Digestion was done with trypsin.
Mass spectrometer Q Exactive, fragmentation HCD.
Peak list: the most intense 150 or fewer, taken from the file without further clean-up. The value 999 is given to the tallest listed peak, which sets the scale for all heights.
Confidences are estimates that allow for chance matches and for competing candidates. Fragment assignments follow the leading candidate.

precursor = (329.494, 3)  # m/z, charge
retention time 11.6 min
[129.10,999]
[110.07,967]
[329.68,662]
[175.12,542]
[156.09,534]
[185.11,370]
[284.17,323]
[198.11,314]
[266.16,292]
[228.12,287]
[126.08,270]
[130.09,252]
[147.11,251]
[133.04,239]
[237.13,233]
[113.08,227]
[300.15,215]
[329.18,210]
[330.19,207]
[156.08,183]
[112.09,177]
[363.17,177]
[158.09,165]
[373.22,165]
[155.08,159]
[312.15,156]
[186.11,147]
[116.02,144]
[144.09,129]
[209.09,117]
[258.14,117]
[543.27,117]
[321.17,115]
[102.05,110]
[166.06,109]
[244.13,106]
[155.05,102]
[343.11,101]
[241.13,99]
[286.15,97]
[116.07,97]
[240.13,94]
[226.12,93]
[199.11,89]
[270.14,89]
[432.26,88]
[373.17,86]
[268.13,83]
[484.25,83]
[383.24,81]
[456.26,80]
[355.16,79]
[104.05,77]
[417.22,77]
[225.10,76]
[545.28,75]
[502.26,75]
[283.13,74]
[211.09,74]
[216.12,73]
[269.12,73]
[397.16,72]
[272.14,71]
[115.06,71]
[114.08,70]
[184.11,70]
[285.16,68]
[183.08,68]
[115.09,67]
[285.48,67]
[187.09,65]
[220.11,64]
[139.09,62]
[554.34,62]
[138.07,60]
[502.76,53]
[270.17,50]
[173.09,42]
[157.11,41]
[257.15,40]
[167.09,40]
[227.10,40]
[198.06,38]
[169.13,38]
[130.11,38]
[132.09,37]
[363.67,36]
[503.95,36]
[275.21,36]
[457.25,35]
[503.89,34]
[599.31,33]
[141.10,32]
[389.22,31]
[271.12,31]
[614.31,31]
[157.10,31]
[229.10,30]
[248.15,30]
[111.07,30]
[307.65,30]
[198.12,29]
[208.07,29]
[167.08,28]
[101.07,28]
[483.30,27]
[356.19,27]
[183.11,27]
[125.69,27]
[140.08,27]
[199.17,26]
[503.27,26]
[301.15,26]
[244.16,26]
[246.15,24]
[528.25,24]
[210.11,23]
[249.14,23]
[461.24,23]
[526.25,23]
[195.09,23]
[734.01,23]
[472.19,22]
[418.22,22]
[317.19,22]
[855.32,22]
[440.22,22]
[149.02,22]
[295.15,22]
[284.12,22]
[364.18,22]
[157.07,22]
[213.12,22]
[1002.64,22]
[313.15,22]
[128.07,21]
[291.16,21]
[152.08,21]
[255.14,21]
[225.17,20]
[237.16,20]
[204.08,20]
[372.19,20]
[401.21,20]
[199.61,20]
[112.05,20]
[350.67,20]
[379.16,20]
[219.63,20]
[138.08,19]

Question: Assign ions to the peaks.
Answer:
102.05 imm. E
110.07 imm. H
111.07 imm. H isotope
129.10 y1-H2O
130.09 y1-NH3
130.11 y1-H2O isotope
133.04 imm. C(cam)
147.11 y1
226.12 b2-H2O
227.10 b2-NH3
244.13 b2
266.16 y2-H2O
272.14 y4++
284.17 y2
307.65 y5++
329.18 KEA internal
355.16 b3-H2O
363.17 y6-H2O++
363.67 y6-H2O++ isotope
364.18 y6-H2O++ 2nd isotope
373.17 b3
383.24 y3
397.16 C(cam)VH internal
526.25 y4-NH3
543.27 y4
614.31 y5

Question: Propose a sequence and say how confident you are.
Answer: DKEAC(cam)VHK
P(correct): 99%

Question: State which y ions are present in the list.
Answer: y1, y2, y3, y4 and y5.